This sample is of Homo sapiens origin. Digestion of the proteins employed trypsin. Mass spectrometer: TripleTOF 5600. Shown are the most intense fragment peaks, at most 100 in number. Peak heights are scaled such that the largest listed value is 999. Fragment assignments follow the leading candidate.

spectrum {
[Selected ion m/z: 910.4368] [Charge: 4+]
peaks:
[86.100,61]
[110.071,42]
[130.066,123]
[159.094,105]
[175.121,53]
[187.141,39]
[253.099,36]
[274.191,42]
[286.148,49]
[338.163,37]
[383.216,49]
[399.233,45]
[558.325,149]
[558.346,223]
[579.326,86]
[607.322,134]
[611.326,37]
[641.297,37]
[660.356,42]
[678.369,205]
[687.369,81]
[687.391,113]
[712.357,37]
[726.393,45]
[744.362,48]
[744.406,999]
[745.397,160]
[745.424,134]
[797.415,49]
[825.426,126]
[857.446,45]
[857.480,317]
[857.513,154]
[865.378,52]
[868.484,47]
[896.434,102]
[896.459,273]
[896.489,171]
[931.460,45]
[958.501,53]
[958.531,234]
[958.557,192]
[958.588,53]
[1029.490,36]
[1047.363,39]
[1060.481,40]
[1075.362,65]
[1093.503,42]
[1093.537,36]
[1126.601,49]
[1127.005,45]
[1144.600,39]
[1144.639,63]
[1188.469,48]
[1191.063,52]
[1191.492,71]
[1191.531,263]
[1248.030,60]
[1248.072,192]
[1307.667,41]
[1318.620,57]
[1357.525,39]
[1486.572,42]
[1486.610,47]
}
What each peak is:
imm. L/I	86.100
imm. H	110.071
imm. W	159.094
y1	175.121
y2	274.191
b4	399.233
y5	558.346
a6	579.326
b6	607.322
b7-H2O	660.356
b7	678.369
y6	687.369
y7-H2O	726.393
y7	744.406
b8	825.426
y8	857.480
b9	896.459
y9	958.531
b22-H2O^2+	1060.481
y10-H2O	1126.601
b23^2+	1127.005
y10	1144.600
b24^2+	1191.531
b25^2+	1248.072
b14	1307.667
Sequence: DGLLAHAFAPGTGVGGDSHFDDDELWTLGEGQVVR
Est. probability: 0.90
Modified residues: none; Mass error: +2.9 ppm; Matched intensity: 58%; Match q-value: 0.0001; Protein match: 72 kDa type IV collagenase (MMP2, P08253); Protein positions: 188-222; Organism: Homo sapiens; Order not fixed by the main ion series: D1-L4, A5-H6, P10-V14, G15-D23, G31-V33